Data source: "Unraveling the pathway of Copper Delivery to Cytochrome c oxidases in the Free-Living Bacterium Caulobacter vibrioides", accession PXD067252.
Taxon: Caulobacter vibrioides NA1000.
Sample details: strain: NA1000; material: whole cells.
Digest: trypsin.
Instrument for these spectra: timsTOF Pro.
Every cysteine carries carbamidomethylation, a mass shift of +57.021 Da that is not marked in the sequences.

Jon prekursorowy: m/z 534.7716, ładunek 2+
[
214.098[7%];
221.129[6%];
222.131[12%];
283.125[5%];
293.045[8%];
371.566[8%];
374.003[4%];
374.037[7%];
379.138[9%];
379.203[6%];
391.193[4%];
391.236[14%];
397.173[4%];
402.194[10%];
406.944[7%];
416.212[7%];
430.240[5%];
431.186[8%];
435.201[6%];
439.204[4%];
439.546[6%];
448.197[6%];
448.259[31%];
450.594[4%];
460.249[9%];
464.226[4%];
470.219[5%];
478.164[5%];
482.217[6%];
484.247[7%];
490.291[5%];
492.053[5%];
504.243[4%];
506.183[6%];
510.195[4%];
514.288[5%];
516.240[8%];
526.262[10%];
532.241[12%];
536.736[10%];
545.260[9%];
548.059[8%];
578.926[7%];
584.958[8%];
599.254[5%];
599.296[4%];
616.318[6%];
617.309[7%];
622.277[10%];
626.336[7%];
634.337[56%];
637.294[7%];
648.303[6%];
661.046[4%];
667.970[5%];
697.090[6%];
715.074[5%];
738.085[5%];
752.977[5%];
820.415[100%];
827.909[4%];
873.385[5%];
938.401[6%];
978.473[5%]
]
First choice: TFWWGPFK [confident, 99%]
Mods: none
Precursor error: +5.4 ppm
Share of listed intensity explained: 42%
Backbone bonds with an ion: 5 of 7
Taxon: Caulobacter vibrioides
Fragment annotation: y6 = 820.415; y5 = 634.337; y4 = 448.259; y3 = 391.236; prec-NH3++ = 526.262; y6-NH3++ = 402.194; y7++ = 484.247; y5-NH3 = 617.309; a2 = 221.129; b3 = 435.201